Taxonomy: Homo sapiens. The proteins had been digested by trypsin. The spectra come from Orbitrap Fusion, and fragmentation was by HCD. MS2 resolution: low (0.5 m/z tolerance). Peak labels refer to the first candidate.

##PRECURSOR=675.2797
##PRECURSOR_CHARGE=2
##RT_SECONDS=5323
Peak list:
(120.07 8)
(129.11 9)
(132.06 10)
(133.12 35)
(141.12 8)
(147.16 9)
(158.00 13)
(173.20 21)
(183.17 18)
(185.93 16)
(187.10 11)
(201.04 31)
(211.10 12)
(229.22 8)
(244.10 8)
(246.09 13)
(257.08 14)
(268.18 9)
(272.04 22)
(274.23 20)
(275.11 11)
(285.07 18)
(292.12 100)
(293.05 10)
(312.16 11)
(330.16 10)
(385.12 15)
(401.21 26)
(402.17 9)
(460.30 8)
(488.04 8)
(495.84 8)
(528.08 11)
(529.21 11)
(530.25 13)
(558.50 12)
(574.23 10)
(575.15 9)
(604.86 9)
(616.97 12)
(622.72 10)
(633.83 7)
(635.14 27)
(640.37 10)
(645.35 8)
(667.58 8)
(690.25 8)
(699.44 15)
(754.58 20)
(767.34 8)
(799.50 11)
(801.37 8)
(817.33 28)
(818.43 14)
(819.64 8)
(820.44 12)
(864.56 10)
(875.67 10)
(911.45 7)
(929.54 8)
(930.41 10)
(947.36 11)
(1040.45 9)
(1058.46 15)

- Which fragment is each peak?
  y1 +L (132.06), y2 +C(+57.02) (292.12), y7 (820.44), b2 +AE (201.04), b3 +A (272.04), b4 +E (401.21), b5 +E (530.25), b6 +D (645.35), b8 +GD (817.33), b9 +L (930.41), b10 +Q (1058.46), y2-H2O (274.23), b2-H2O (183.17), b10-H2O (1040.45), a2 (173.20), a3 (244.10), b8 13C (818.43)

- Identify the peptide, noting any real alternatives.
  AEAEEDGDLQC(+57.02)L
How sure: confident, 99%

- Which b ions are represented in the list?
  b2, b3, b4, b5, b6, b8, b9 and b10.

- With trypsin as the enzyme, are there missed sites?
  No missed sites.